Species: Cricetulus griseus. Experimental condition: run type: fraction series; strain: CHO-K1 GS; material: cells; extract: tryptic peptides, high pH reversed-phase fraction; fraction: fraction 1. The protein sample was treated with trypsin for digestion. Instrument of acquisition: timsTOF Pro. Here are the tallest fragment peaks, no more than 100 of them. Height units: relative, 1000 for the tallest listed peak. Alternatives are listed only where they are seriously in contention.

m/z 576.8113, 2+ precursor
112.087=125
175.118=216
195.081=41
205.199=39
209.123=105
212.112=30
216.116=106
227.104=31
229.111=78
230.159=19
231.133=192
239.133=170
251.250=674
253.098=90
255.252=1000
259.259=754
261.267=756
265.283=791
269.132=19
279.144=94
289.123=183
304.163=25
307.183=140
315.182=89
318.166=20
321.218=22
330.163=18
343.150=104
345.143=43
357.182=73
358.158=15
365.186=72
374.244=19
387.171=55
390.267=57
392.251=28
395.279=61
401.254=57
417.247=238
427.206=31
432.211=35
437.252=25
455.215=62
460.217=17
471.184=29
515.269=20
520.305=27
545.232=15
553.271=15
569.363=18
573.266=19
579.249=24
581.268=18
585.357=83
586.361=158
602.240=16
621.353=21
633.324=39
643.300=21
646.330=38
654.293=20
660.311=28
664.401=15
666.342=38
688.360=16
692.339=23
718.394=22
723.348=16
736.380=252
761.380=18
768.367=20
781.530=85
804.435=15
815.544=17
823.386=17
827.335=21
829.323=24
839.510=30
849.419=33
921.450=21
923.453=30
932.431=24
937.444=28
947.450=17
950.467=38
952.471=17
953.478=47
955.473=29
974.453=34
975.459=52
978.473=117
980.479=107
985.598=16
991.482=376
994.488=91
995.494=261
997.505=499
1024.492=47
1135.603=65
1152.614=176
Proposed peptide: (+304.21)-SQTDIER
Reliability: very likely
Close rivals: none close
Modifications: a TMTpro tag on the N-terminus; Molecular formula: C41[13C]7H82N12[15N]2O18; Monoisotopic mass: 1151.6107 Da; Precursor error: -2.3 ppm; Share of listed intensity explained: 11%; Bond coverage: 6 of 6; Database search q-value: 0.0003; Taxon: Cricetulus griseus; Order taken from the database: none
Annotated peaks: b4 at 736.380 | y3 at 417.247 | y1 at 175.118 | parent at 1152.614 | imm(R-NH3) at 112.087 | y5 at 633.324 | b1 at 392.251 | b2 at 520.305 | y2 at 304.163 | b3 at 621.353 | y6 at 761.380